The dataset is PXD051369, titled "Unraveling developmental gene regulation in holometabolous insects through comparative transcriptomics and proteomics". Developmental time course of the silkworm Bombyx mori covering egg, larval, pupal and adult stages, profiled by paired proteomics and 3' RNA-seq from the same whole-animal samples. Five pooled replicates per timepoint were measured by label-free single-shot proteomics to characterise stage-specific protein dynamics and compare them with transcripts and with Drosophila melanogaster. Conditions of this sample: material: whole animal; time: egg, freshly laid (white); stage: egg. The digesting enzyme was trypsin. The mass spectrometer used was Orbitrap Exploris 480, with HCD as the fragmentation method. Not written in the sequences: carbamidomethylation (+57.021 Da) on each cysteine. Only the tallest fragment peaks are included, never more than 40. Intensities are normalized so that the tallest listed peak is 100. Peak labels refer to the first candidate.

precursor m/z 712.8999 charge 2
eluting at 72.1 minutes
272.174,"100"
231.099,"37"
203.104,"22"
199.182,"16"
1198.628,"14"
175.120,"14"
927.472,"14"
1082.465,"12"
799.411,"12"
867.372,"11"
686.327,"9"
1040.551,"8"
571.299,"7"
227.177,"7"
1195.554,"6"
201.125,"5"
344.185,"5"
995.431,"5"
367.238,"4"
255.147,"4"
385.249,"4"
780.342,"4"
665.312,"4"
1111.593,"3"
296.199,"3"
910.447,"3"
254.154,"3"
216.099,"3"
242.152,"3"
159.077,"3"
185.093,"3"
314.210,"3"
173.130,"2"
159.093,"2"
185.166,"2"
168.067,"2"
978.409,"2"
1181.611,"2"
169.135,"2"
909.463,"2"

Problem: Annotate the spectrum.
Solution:
199.182,a(2)
1198.628,y(11)
175.120,y(1)
927.472,y(8)
799.411,y(7)
686.327,y(6)
1040.551,y(9)
571.299,y(5)
227.177,b(2)
367.238,b(4)-H2O
385.249,b(4)
1111.593,y(10)
296.199,b(3)-H2O
910.447,y(8)-NH3
314.210,b(3)
1181.611,y(11)-NH3
909.463,y(8)-H2O

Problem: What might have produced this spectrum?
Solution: LISALQLDTSAHR
Assignment confidence: 0.99
Other possibilities: n/a

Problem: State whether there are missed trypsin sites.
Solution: No site was missed.